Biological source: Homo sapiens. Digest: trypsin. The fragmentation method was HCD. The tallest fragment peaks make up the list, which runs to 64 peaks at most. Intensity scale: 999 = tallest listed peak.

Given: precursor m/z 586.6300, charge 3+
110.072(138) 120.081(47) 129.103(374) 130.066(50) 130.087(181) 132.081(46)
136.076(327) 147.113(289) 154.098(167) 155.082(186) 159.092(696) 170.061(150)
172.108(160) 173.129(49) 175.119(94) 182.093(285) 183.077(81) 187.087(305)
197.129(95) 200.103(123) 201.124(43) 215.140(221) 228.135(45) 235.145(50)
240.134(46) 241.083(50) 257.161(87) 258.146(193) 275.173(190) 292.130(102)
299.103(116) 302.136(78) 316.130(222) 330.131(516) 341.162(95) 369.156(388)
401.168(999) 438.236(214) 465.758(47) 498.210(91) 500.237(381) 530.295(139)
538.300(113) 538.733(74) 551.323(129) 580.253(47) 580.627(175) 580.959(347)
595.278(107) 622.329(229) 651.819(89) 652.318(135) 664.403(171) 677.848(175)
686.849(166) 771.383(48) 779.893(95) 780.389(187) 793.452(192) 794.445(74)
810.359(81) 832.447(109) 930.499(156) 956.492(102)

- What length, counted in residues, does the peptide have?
  The peptide is 14 residues long.

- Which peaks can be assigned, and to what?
  147.11: y1
275.17: y2
438.24: y3
551.32: y4
664.40: y5
793.45: y6
930.50: y7
465.76: y7++
622.33: y10++
686.85: y11++
779.89: y12++
200.10: b2
129.10: y1-H2O
130.09: y1-NH3
257.16: y2-H2O
258.15: y2-NH3
677.85: y11-H2O++
771.38: y12-NH3++
182.09: b2-H2O
183.08: b2-NH3
369.16: b3-NH3
810.36: b7-H2O
538.73: b9-H2O++
595.28: b10-H2O++
651.82: b11-H2O++
172.11: a2
580.63: precursor-H2O+++
292.13: int(YQ)
316.13: int(WE)
110.07: Imm-H
136.08: Imm-Y
159.09: Imm-W
580.96: precursor-H2O+++ iso1
652.32: b11-H2O++ iso1

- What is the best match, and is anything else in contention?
  QAWEANQHELLYQK
Conf.: probable